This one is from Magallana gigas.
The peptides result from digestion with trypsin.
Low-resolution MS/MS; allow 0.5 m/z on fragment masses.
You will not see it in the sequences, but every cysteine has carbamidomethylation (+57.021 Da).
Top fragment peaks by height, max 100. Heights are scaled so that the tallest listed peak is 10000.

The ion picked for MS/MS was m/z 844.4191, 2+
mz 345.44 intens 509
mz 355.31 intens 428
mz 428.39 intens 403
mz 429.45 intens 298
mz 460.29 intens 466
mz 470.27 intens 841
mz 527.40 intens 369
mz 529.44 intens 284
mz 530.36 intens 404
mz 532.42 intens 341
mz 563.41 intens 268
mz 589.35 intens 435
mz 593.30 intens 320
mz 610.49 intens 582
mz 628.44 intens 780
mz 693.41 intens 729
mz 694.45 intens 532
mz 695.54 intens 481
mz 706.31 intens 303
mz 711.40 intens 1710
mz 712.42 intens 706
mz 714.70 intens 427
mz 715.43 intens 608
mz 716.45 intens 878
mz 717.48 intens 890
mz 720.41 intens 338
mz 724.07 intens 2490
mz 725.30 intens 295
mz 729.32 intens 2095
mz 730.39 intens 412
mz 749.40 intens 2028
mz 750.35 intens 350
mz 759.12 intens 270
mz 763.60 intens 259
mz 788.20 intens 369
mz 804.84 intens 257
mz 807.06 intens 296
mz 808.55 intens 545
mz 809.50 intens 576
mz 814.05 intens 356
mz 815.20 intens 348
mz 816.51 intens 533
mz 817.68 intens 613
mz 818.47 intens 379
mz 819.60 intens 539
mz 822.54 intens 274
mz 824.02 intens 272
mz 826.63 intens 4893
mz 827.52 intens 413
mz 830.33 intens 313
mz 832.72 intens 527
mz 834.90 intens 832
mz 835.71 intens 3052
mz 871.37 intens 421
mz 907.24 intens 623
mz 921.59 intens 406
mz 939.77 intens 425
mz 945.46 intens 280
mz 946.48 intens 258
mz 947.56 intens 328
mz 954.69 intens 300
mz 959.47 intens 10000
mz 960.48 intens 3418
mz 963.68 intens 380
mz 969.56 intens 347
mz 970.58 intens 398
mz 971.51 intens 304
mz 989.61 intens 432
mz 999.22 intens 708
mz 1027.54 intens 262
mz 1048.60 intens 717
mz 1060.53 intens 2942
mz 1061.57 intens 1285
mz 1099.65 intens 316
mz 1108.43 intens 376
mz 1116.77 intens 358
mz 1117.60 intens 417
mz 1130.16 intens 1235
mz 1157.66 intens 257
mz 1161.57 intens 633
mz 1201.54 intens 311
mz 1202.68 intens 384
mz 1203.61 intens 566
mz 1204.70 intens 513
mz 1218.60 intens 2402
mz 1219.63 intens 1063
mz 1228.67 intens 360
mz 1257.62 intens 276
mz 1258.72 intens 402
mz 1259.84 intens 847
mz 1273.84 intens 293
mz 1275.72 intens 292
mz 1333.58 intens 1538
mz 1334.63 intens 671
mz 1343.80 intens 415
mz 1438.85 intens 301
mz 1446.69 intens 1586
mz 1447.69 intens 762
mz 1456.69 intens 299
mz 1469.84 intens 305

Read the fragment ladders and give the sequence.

The precursor ion (m/z 844.4191, charge 2+) has a neutral mass of 1686.824 Da.

y series read C-terminus first; origin at water plus a proton (19.018):
y ion 460.29: +441.27 = unidentified residues
y ion 589.35: +129.06 = E
y ion 749.40: +160.05 = C(+57.02)
y ion 959.47: +210.07 = a gap consistent with L/I + P
y ion 1060.53: +101.06 = T
y ion 1161.57: +101.04 = T
y ion 1218.60: +57.03 = G
y ion 1333.58: +114.98 = D
y ion 1446.69: +113.11 = L/I
Subtracting the last y ion from MH+: 241.14 = a gap consistent with K/Q + L/I

Stepping through the b ions from the N-terminus, beginning from a proton (1.007):
b ion 355.31: +354.30 = unidentified residues
b ion 470.27: +114.96 = D
b ion 527.40: +57.13 = G
b ion 628.44: +101.04 = T
b ion 729.32: +100.88 = T
b ion 826.63: +97.31 = P
b ion 1099.65: +273.02 = a gap consistent with C(+57.02) + L/I, or S + W
b ion 1228.67: +129.02 = E
b ion 1456.69: +228.02 = a gap consistent with D + L/I, or E + V, or M + P, or N + N
MH+ - H2O - last b ion: 213.13 = a gap consistent with G + R, or N + V

Joining the ladders at b 826.63 and y 749.40: 112.81 = L/I

Partial sequence: [241.14 Da]LDGTTPLCE[228.02 Da][213.13 Da]. L = Leu or Ile.

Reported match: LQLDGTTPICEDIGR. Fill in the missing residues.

241.14 Da is LQ, whose residues add up to 241.143.
228.02 Da is DI, whose residues add up to 228.111.
213.13 Da is GR, whose residues add up to 213.123.
The whole peptide comes to 1686.825 Da, against 1686.824 measured.

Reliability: firm
Annotated peaks: {"y4": 460.29, "y5": 589.35, "y6": 749.40, "y8": 959.47, "y9": 1060.53, "y10": 1161.57, "y11": 1218.60, "y12": 1333.58, "y13": 1446.69, "y13++": 724.07, "b3": 355.31, "b4": 470.27, "b5": 527.40, "b6": 628.44, "b7": 729.32, "b8": 826.63, "b10": 1099.65, "b11": 1228.67, "b13": 1456.69, "y11-NH3": 1201.54, "b7-H2O": 711.40, "b8-NH3": 809.50, "b9-H2O": 921.59, "precursor-H2O++": 835.71, "b7 isotope": 730.39, "y6 isotope": 750.35, "b8 isotope": 827.52, "y8 isotope": 960.48, "y9 isotope": 1061.57, "y11 isotope": 1219.63, "y12 isotope": 1334.63, "y13 isotope": 1447.69}